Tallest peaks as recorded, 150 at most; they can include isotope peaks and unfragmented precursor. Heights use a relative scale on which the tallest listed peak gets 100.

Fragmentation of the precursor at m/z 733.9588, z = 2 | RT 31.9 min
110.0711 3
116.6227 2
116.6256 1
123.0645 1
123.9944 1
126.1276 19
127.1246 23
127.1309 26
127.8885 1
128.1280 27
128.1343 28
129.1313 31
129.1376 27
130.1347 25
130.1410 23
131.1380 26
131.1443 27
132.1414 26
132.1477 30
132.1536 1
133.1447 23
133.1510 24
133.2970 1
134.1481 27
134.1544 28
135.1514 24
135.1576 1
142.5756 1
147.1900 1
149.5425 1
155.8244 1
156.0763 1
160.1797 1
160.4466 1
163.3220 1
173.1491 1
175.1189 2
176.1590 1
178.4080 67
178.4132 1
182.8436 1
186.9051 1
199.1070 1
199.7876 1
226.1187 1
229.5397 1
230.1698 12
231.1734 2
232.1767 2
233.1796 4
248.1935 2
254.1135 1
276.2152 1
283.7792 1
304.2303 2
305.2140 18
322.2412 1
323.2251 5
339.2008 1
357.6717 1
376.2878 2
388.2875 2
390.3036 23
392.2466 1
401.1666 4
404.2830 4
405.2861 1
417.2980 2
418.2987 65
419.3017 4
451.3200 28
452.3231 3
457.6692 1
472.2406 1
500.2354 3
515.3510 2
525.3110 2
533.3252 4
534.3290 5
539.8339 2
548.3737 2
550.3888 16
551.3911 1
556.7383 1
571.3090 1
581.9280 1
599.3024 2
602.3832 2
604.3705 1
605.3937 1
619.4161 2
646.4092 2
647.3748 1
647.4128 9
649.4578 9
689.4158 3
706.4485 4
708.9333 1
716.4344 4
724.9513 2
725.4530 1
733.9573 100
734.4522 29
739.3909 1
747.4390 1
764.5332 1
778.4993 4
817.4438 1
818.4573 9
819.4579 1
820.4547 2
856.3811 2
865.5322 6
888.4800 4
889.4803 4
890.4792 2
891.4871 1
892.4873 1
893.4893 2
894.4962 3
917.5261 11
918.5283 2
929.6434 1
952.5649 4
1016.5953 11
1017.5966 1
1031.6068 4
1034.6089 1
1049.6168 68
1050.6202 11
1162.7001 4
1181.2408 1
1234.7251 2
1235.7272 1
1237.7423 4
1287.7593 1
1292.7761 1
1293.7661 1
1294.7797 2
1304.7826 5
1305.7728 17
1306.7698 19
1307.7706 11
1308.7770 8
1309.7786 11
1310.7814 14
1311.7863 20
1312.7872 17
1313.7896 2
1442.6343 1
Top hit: (tmtpro)-LPSSEVVK(tmtpro) - 0.99
Chemical formula: C54[13C]14H117N11[15N]4O19
Calculated mass: 1465.9001 Da
Error: +2.0 ppm
Intensity explained: 72%
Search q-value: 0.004
Species: Homo sapiens
Measured neutral mass: 1465.903 Da
Order not shown by the fragments: none
Peak identities:
126.1276	reporter
127.1246	reporter
127.1309	reporter
128.1280	reporter
128.1343	reporter
129.1313	reporter
129.1376	reporter
130.1347	reporter
130.1410	reporter
131.1380	reporter
131.1443	reporter
132.1414	reporter
132.1477	reporter
132.1536	reporter
133.1447	reporter
133.1510	reporter
134.1481	reporter
134.1544	reporter
135.1514	reporter
135.1576	reporter
305.2140	intact tag
390.3036	a1
401.1666	int. PSSE
418.2987	b1
419.3017	b1 isotope
451.3200	y1
452.3231	y1 isotope
500.2354	int. PSSEV
515.3510	b2
525.3110	y7++
550.3888	y2
551.3911	y2 isotope
599.3024	int. PSSEVV
602.3832	b3
649.4578	y3
689.4158	b4
724.9513	parent-H2O++
725.4530	parent-H2O++ isotope
733.9573	parent++
734.4522	parent++ isotope
778.4993	y4
818.4573	b5
819.4579	b5 isotope
865.5322	y5
917.5261	b6
918.5283	b6 isotope
952.5649	y6
1016.5953	b7
1017.5966	b7 isotope
1031.6068	y7-H2O
1049.6168	y7
1050.6202	y7 isotope

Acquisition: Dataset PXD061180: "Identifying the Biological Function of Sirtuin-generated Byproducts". Sample from Homo sapiens. Sample conditions: strain: HCT116; material: cell lysate; extract: soluble fraction after 48-58 °C heat gradient; multiplexed treatments: water control, O-acetyl-ADP-ribose, ADP-ribose, nicotinamide, NAD, AMP (1 mM each). Proteolytic enzyme: trypsin. Precursors were fragmented using HCD; instrument: Orbitrap Fusion Lumos.